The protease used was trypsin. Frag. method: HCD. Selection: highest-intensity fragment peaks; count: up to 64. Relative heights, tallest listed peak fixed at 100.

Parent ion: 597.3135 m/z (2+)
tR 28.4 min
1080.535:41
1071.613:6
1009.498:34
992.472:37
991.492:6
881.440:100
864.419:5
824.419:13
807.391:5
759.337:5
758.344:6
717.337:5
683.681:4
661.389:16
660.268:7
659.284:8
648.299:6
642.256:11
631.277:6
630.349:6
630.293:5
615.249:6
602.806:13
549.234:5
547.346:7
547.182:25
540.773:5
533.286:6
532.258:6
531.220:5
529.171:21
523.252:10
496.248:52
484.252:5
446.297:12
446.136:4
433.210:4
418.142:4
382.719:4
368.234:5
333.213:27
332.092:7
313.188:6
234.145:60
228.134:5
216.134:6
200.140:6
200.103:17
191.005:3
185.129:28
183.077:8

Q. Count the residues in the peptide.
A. 11 residues in total.

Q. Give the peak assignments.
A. y8 at 881.440 | y2 at 234.145 | y9-H2O++ at 496.248 | y10 at 1080.535 | y9-NH3 at 992.472 | y9 at 1009.498 | b2 at 185.129 | y3 at 333.213 | int AQ at 200.103 | y6 at 661.389 | y7 at 824.419 | y4 at 446.297 | y5 at 547.346 | y10-NH3++ at 532.258 | y2-H2O at 216.134 | y9-H2O at 991.492 | b3 at 313.188 | y10++ at 540.773 | y8-NH3 at 864.419 | y7-NH3 at 807.391

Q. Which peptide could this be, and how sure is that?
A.
- IAQGM(diox)NTLVSK (prob. 0.90)

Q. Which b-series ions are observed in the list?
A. b2 and b3.

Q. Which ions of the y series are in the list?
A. y2, y3, y4, y5, y6, y7, y8, y9 and y10.